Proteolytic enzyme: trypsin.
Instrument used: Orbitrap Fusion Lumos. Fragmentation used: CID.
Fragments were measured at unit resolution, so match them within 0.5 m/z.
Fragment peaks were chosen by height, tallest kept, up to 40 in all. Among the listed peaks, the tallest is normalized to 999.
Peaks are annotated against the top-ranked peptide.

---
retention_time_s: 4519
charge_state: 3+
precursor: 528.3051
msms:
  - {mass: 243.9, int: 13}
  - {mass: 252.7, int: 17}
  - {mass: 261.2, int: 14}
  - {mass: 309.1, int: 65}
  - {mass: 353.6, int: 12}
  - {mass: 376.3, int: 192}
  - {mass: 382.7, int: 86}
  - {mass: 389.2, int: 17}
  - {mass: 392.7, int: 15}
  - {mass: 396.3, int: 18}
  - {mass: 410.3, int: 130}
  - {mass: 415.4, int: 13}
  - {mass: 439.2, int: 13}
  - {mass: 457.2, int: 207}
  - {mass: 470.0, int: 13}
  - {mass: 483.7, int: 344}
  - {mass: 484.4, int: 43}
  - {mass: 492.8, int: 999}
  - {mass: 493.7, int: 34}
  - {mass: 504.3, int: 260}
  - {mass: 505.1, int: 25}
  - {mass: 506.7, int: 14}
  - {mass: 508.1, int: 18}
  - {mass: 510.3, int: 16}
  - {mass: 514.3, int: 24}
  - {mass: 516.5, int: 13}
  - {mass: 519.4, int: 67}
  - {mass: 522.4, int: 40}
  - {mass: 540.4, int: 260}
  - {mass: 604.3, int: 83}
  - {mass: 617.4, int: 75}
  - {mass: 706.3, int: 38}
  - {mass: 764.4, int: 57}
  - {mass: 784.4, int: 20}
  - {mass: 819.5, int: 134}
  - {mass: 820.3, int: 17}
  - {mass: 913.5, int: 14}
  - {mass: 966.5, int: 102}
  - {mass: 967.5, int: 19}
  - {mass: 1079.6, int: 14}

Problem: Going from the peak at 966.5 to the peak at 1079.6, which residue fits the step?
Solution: The interval measures 113.1 and matches leucine or isoleucine (L/I), residue mass 113.1.

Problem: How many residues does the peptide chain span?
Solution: 10 amino acid residues.

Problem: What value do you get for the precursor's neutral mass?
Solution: 1581.893 Da, calculated as (m/z − 1.00728) × 3.

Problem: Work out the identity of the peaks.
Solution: 483.7 b7²⁺, 504.3 y2, 540.4 b8²⁺, 376.3 y1, 819.5 b6, 410.3 b6²⁺, 966.5 b7, 382.7 y4²⁺, 604.3 b9²⁺, 617.4 y3, 309.1 y3²⁺, 764.4 y4, 522.4 precursor-H2O³⁺, 706.3 b5, 967.5 b7 M+1, 820.3 b6 M+1, 1079.6 b8

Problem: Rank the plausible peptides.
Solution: [+229.1629]-ANSM[+15.9949]GLFLQK[+229.1629] - 0.99

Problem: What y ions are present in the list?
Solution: y1, y2, y3 and y4.